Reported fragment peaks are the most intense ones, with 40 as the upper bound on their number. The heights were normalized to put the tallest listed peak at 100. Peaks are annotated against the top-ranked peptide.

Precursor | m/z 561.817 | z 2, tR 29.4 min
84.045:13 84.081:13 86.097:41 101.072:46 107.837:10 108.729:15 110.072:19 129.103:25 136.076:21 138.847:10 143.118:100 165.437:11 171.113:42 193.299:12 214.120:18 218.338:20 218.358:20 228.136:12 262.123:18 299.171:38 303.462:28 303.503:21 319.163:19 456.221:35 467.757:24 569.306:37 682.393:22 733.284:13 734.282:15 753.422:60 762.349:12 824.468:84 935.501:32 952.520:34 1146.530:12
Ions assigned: 319.16 y3 +GDK, 456.22 y4 +H, 569.31 y5 +L, 682.39 y6 +I, 753.42 y7 +A, 824.47 y8 +A, 952.52 y9 +Q, 171.11 b2 +AV, 299.17 b3 +Q, 129.10 y1-H2O, 935.50 y9-NH3, 467.76 y9-H2O²⁺, 143.12 a2, 228.14 int(VQ), 84.05 Imm-Q-NH3, 84.08 Imm-K-NH3, 86.10 Imm-L/I, 101.07 Imm-Q, 110.07 Imm-H
Peptide: AVQAAILHGDK
P(correct): 0.99
Mods: none
Chemical formula: C49H83N15O15
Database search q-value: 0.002
Neutral mass: 1121.619 Da
Specificity: one end was not made by the enzyme
Order taken from the database: A1-V2, G9-K11

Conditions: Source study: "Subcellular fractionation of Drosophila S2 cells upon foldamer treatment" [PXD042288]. The sample was prepared from Drosophila melanogaster. Recorded for this sample: material: cultured cells; medium: Schneider's Drosophila medium; time: 48 h. enzyme=trypsin. MS instrument: Q Exactive HF | fragmentation: HCD.